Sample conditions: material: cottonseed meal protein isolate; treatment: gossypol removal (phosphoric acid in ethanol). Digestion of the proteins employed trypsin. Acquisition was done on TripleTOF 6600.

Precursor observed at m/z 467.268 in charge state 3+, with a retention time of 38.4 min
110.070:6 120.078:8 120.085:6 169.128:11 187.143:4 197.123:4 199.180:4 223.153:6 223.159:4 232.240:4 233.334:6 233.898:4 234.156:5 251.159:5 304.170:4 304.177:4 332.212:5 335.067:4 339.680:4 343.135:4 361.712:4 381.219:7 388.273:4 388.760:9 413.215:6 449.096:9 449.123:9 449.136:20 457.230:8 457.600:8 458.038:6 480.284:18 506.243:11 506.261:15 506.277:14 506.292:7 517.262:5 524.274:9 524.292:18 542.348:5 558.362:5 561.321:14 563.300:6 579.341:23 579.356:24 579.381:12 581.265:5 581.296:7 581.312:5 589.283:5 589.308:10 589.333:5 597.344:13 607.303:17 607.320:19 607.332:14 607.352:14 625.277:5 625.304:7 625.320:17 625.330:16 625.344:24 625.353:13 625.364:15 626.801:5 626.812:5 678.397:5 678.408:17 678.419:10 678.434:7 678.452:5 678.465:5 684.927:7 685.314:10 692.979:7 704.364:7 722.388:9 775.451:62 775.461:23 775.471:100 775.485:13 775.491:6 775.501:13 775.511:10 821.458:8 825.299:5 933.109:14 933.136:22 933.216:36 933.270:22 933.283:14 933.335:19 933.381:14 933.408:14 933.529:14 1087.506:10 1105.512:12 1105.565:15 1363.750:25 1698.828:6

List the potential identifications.
- HIVSSTPVVVFSK (confidence 0.99)

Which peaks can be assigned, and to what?
y7 at 775.471; y5 at 579.356; b6-H2O at 607.320; y4 at 480.284; b6 at 625.330; b5-H2O at 506.277; y6 at 678.419; b5 at 524.274; b7 at 722.388; b8 at 821.458; immonium F at 120.078; b7-H2O at 704.364; y3 at 381.219; a2 at 223.153; immonium H at 110.070; b3-H2O at 332.212

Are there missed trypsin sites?
Missed cleavages: none.

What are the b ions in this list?
b5, b6, b7 and b8.